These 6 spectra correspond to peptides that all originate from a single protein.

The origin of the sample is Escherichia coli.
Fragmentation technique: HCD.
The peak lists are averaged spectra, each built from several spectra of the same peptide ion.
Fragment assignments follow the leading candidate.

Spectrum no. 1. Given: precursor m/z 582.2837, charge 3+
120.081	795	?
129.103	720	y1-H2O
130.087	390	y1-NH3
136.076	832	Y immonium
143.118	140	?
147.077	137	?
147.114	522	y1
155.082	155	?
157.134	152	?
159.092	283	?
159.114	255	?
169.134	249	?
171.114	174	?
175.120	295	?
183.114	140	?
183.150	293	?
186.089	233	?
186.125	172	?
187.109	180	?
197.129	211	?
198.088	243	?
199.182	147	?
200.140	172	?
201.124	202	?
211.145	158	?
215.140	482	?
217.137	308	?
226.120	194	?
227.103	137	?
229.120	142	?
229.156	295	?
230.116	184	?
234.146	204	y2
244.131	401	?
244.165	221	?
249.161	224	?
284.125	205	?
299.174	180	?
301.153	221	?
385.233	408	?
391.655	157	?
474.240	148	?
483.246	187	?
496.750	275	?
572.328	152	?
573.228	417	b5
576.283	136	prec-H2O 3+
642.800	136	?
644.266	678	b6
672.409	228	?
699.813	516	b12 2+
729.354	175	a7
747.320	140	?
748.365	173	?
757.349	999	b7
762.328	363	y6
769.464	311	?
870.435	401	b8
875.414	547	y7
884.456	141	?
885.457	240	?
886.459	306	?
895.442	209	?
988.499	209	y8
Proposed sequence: DRGEDALIIYDDLSK and a sodium ion in place of a proton (+21.982 Da), position not fixed by the fragments (firm)

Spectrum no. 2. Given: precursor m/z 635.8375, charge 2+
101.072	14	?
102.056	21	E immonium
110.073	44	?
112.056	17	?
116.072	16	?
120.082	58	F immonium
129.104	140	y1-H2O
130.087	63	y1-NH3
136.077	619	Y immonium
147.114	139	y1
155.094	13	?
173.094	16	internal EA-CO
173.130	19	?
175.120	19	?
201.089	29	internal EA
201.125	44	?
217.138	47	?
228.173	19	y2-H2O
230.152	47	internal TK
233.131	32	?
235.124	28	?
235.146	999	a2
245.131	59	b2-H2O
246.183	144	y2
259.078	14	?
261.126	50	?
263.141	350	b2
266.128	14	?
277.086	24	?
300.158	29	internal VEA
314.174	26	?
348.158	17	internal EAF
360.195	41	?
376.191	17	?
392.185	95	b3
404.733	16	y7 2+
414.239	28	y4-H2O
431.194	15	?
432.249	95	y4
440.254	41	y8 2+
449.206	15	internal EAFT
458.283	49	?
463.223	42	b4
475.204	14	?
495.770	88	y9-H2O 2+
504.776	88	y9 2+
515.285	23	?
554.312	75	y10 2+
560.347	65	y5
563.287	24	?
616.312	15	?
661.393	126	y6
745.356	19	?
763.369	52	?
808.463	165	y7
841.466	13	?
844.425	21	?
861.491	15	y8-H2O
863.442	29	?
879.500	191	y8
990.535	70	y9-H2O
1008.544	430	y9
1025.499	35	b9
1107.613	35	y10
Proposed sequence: YVEAFTKGEVK (firm)

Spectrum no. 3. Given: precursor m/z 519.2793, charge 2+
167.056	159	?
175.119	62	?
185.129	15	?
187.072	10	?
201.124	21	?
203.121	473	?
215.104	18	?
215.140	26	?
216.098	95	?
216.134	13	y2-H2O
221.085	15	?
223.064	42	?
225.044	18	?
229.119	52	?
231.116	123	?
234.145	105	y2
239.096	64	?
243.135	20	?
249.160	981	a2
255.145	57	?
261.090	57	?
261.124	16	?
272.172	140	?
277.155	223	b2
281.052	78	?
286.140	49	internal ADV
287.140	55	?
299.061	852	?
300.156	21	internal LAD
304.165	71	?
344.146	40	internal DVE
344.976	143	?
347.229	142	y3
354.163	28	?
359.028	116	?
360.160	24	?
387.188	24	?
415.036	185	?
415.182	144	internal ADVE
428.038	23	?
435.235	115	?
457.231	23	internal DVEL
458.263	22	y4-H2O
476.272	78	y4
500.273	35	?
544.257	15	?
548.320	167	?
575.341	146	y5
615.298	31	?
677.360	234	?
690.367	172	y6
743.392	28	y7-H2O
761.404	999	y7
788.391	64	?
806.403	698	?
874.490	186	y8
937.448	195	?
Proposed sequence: YLADVELSK (firm)

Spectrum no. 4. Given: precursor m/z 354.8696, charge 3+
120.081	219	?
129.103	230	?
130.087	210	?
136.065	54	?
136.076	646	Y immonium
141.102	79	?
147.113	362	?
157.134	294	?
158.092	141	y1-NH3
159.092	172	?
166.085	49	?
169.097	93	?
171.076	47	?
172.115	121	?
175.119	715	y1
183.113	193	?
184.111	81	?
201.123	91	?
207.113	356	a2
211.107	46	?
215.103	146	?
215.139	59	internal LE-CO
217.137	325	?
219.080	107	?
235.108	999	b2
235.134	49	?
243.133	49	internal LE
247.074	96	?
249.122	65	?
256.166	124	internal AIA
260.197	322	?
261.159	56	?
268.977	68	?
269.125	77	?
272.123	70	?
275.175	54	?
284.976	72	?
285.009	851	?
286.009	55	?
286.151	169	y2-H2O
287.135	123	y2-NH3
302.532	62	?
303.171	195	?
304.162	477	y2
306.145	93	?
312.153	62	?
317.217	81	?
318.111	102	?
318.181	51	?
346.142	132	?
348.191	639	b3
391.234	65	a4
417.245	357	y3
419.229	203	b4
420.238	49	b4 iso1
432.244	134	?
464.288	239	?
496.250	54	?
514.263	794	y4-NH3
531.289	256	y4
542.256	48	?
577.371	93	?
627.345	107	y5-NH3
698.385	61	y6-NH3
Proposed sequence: YAIALNLER (firm)

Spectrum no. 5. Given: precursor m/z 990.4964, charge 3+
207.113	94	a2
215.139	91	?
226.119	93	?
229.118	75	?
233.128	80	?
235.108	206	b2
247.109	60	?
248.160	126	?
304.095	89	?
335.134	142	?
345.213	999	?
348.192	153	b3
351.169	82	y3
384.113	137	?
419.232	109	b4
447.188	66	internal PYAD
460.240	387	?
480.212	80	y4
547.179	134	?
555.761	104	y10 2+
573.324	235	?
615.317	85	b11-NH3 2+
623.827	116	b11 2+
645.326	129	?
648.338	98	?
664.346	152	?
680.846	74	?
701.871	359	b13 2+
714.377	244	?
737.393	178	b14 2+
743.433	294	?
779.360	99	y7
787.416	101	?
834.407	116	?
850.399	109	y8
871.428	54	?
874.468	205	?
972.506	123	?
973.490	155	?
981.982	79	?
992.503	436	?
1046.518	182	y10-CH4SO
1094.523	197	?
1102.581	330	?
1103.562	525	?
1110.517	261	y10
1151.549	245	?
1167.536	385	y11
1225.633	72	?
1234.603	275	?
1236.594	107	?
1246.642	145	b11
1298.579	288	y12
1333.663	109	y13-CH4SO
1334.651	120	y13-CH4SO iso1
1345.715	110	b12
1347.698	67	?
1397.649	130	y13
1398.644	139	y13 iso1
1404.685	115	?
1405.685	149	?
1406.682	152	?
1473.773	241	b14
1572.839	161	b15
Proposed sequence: YAIALNLERDSVGAVVMGPYADLAEGM[+15.9949]K (firm)

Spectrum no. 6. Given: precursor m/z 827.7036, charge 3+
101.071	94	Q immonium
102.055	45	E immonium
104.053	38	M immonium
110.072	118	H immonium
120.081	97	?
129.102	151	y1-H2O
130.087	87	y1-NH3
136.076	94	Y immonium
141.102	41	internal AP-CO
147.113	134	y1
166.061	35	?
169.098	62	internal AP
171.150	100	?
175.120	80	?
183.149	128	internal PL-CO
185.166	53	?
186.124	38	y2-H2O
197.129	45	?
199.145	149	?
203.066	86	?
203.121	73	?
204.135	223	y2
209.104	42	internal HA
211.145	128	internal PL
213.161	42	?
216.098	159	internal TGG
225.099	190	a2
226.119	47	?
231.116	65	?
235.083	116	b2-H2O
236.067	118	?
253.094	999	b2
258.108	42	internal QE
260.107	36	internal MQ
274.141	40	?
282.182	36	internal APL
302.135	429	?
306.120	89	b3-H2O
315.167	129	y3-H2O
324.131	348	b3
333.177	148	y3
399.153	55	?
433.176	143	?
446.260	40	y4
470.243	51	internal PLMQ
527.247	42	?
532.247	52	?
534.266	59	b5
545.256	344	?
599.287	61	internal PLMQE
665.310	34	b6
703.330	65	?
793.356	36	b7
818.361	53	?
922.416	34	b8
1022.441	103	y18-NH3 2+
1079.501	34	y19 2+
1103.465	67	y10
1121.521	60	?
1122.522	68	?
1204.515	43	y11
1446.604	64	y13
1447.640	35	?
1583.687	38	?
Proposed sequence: DHAPLMQEINQTGGYNDEIEGK plus a sodium ion in place of a proton (+21.982 Da), site not determined (firm)

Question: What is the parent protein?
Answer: ATP synthase subunit alpha (atpA, P0ABB0).

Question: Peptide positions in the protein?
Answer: YAIALNLER (60-68), YAIALNLERDSVGAVVMGPYADLAEGMK (60-87), DRGEDALIIYDDLSK (251-265), YVEAFTKGEVK (308-318), YLADVELSK (455-463), DHAPLMQEINQTGGYNDEIEGK (478-499).

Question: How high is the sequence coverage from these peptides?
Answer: 17% coverage, from 85 of 513 residues.